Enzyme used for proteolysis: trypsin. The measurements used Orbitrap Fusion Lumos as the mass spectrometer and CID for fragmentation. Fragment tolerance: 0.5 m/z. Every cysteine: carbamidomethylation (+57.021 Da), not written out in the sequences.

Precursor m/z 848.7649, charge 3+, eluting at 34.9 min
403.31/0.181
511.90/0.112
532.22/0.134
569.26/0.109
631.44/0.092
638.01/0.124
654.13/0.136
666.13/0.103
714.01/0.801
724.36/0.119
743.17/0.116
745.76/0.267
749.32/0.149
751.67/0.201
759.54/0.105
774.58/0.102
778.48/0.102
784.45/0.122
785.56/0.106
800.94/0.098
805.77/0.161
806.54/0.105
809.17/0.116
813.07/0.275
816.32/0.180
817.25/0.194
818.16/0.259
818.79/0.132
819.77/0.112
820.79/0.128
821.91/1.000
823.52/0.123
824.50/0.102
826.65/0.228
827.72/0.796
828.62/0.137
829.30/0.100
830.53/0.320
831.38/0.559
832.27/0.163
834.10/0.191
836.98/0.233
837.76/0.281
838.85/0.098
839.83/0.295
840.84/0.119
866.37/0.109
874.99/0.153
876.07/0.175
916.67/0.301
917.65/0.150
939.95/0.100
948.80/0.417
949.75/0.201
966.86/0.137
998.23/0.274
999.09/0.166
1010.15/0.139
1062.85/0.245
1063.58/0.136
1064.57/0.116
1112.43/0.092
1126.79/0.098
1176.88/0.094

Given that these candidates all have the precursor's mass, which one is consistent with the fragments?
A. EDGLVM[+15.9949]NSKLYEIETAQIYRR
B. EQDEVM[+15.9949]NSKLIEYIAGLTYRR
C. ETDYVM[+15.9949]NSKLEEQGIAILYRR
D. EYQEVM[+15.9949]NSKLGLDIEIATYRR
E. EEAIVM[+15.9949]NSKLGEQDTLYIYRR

Option D. The b and y ion matches total 3 for A, 2 for B, 2 for C, 12 for D and 2 for E.

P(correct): 0.99
Ions assigned:
b4-H2O 532.22
y11++ 654.13
y13++ 774.58
y14++ 818.16
y16++ 948.80
y17++ 998.23
y18++ 1062.85
y19++ 1126.79